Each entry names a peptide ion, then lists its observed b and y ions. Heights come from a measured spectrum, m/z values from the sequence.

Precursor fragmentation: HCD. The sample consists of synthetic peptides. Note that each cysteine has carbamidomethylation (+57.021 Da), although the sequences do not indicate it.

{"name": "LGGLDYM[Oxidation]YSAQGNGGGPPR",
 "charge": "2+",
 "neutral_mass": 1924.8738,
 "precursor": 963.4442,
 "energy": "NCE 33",
 "peaks": [[171.113, 14, "b2"], [175.119, 13, "y1"], [228.134, 28, "b3"], [272.172, 6, "y2"], [341.218, 4, "b4"], [369.224, 18, "y3"], [426.246, 14, "y4"], [456.245, 16, "b5"], [483.267, 8, "y5"], [540.289, 18, "y6"], [619.309, 7, "b6"], [654.332, 12, "y7"], [711.353, 56, "y8"], [766.344, 3, "b7"], [839.412, 40, "y9"], [910.449, 57, "y10"], [997.481, 98, "y11"], [1160.544, 100, "y12"], [1307.580, 23, "y13"], [1470.643, 14, "y14"], [1585.670, 7, "y15"], [1654.717, 4, "b17"]]}

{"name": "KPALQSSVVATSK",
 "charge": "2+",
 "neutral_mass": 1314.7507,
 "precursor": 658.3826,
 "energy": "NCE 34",
 "peaks": [[147.113, 50, "y1"], [226.155, 42, "b2"], [234.145, 100, "y2"], [297.192, 20, "b3"], [313.187, 6, "b6 2+"], [335.193, 63, "y3"], [356.703, 3, "b7 2+"], [406.230, 71, "y4"], [406.237, 71, "b8 2+"], [410.276, 30, "b4"], [453.748, 4, "y9 2+"], [455.771, 11, "b9 2+"], [505.298, 39, "y5"], [510.290, 3, "y10 2+"], [538.335, 16, "b5"], [585.330, 11, "b12 2+"], [594.335, 88, "y12 2+"], [604.366, 11, "y6"], [625.367, 6, "b6"], [691.398, 24, "y7"], [712.399, 19, "b7"], [778.430, 73, "y8"], [811.467, 63, "b8"], [906.489, 68, "y9"], [910.536, 53, "b9"], [981.573, 48, "b10"], [1019.573, 66, "y10"], [1082.620, 30, "b11"], [1090.610, 79, "y11"], [1169.652, 25, "b12"], [1187.663, 97, "y12"]]}

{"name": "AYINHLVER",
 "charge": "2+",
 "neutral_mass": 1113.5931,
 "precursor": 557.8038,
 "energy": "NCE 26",
 "peaks": [[175.119, 42, "y1"], [235.108, 49, "b2"], [304.162, 12, "y2"], [327.190, 13, "y5 2+"], [348.192, 12, "b3"], [384.212, 39, "y6 2+"], [403.230, 21, "y3"], [440.754, 90, "y7 2+"], [462.235, 5, "b4"], [516.314, 34, "y4"], [522.285, 45, "y8 2+"], [599.294, 18, "b5"], [653.373, 53, "y5"], [712.378, 15, "b6"], [767.416, 100, "y6"], [811.446, 9, "b7"], [880.500, 56, "y7"], [940.489, 13, "b8"]]}

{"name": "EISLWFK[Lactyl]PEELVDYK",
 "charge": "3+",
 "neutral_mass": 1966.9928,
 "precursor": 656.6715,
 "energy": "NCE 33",
 "peaks": [[147.113, 28, "y1"], [243.134, 17, "b2"], [310.176, 45, "y2"], [425.203, 13, "y3"], [496.750, 20, "y8 2+"], [524.271, 8, "y4"], [637.356, 5, "y5"], [763.382, 9, "y11 2+"], [766.398, 7, "y6"], [992.494, 100, "y8"], [1202.609, 8, "b9"]]}

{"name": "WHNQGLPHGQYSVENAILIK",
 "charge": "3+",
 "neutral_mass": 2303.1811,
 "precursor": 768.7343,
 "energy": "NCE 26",
 "peaks": [[147.113, 26, "y1"], [260.197, 26, "y2"], [324.146, 100, "b2"], [373.281, 21, "y3"], [438.188, 11, "b3"], [485.736, 21, "b8 2+"], [578.276, 21, "b10 2+"], [659.807, 5, "b11 2+"], [736.353, 32, "b6"], [784.925, 37, "y14 2+"], [800.488, 5, "y7"], [833.405, 5, "b7"], [874.400, 11, "b15 2+"], [909.919, 42, "b16 2+"], [966.461, 16, "b17 2+"], [986.588, 21, "y9"], [991.029, 68, "y18 2+"], [1149.651, 11, "y10"], [1334.731, 21, "y12"]]}

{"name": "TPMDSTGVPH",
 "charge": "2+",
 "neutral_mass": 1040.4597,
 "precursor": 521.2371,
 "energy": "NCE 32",
 "peaks": [[156.077, 91, "y1"], [199.108, 17, "b2"], [253.130, 100, "y2"], [330.148, 2, "b3"], [352.198, 2, "y3"], [409.219, 5, "y4"], [445.175, 5, "b4"], [470.713, 38, "y9 2+"], [510.267, 5, "y5"], [532.207, 2, "b5"], [597.299, 9, "y6"], [690.276, 5, "b7"], [712.326, 22, "y7"], [789.345, 6, "b8"], [843.367, 17, "y8"], [940.419, 3, "y9"]]}

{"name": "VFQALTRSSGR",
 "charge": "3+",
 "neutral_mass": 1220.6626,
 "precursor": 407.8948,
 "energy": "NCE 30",
 "peaks": [[175.119, 9, "y1"], [232.140, 2, "y2"], [247.144, 5, "b2"], [281.656, 1, "y5 2+"], [332.180, 5, "y6 2+"], [375.203, 2, "b3"], [388.722, 7, "y7 2+"], [406.204, 6, "y4"], [424.241, 38, "y8 2+"], [488.270, 100, "y9 2+"], [561.804, 92, "y10 2+"], [562.306, 52, "y5"]]}

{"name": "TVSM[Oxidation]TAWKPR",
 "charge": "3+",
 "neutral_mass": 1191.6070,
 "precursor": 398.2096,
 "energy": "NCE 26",
 "peaks": [[175.119, 2, "y1"], [201.123, 12, "b2"], [272.172, 10, "y2"], [379.719, 5, "y6 2+"], [400.267, 7, "y3"], [453.237, 5, "y7 2+"], [496.753, 100, "y8 2+"], [546.287, 13, "y9 2+"], [586.346, 13, "y4"], [657.383, 9, "y5"], [758.431, 17, "y6"]]}

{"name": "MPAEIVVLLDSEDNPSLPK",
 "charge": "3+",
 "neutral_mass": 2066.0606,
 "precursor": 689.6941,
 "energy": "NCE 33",
 "peaks": [[147.113, 41, "y1"], [244.166, 100, "y2"], [357.250, 8, "y3"], [429.180, 15, "b4"], [541.334, 40, "y5"], [542.264, 25, "b5"], [641.333, 48, "b6"], [740.401, 46, "b7"], [770.404, 16, "y7"], [853.485, 23, "b8"], [986.479, 26, "y9"], [1101.506, 25, "y10"], [1214.590, 9, "y11"]]}